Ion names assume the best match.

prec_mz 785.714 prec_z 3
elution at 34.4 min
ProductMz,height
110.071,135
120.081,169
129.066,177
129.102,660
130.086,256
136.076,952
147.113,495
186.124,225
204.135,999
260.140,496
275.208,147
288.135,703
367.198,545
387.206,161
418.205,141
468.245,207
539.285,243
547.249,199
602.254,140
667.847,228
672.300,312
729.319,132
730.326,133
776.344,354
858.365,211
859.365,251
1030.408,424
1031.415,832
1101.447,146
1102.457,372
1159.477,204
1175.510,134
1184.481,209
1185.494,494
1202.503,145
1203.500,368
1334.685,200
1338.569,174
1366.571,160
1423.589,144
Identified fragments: imm(H) = 110.071, imm(F) = 120.081, y1-H2O = 129.102, y1-NH3 = 130.086, y1 = 147.113, a2 = 260.140, y2 = 275.208, b2 = 288.135, b3 = 387.206, y12++ = 667.847, y12 = 1334.685
Candidate peptides:
* TWVVGDTFDPNSHQGPQVDKK [90%]
Mods: none; Calculated mass: 2354.1291 Da; Intensity explained: 29%; Bond coverage: 5 of 20; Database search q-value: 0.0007; Neutral mass: 2354.120 Da; Order not shown by the fragments: T1-W2, V4-D9, P10-D19

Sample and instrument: The peptides result from digestion with trypsin. The data were collected using HCD fragmentation.